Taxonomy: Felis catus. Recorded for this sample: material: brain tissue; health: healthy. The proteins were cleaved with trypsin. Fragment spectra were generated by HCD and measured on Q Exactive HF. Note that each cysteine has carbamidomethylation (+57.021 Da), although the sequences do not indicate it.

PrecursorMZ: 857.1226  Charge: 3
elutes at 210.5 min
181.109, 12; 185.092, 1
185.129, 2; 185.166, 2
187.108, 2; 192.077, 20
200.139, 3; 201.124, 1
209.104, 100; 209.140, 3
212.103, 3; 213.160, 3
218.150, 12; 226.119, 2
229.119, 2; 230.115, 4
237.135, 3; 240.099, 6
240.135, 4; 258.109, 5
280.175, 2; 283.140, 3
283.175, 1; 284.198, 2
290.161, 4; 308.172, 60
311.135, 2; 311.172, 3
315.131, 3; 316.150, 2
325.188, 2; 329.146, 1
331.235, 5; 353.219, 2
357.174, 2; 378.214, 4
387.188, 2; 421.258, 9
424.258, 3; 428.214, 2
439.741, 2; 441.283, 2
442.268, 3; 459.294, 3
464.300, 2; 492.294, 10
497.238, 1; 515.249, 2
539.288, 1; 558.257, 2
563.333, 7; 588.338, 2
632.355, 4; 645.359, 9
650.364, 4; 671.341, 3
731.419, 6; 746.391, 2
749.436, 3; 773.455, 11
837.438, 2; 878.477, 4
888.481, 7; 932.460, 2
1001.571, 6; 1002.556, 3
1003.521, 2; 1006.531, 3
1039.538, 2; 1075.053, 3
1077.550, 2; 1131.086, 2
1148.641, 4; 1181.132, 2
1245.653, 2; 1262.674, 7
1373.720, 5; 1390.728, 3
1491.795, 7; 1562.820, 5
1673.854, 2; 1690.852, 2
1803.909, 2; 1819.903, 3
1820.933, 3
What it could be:
  AHVLAASVEQATQNFLDKGEQIAK picked at isotope +1, 90%
Intensity explained: 84%; Cleavages seen: 21 of 23; Order not shown by the fragments: A1-H2, A23-K24
Interpreted peaks:
- y2 +AK, 218.15
- y3 +I, 331.24
- y4 +Q, 459.29
- y5 +E, 588.34
- y6 +G, 645.36
- y7 +K, 773.46
- y8 +D, 888.48
- y9 +L, 1001.57
- y10 +F, 1148.64
- y11 +N, 1262.67
- y12 +Q, 1390.73
- y13 +T, 1491.80
- y13^2, 746.39
- y14 +A, 1562.82
- y16 +EQ, 1819.90
- y18^2 +SV, 1003.52
- y21^2 +LAA, 1131.09
- b2 +AH, 209.10
- b3 +V, 308.17
- b4 +L, 421.26
- b5 +A, 492.29
- b6 +A, 563.33
- b7 +S, 650.36
- b8 +V, 749.44
- b9 +E, 878.48
- b9^2, 439.74
- b10 +Q, 1006.53
- b11^2 +A, 539.29
- y2-18, 200.14
- y2-17, 201.12
- y4-18, 441.28
- y4-17, 442.27
- y11-17, 1245.65
- y12-17, 1373.72
- y15-17, 1673.85
- y15-17^2, 837.44
- b3-18, 290.16
- b7-18, 632.36
- b8-18, 731.42
- a2, 181.11
- a3, 280.18
- a5, 464.30
- int. LA, 185.13
- int. VL-28, 185.17
- int. SV, 187.11
- int. HV-28, 209.14
- int. TQ-18, 212.10
- int. VL, 213.16
- int. VE, 229.12
- int. TQ, 230.12
- int. HV, 237.14
- int. EQ-18, 240.10
- int. EQ, 258.11
- int. VLA, 284.20
- int. EQA-18, 311.14
- int. GEQ, 315.13
- int. SVE, 316.15
- int. EQA, 329.15
- int. ASVE, 387.19
- int. VEQA, 428.21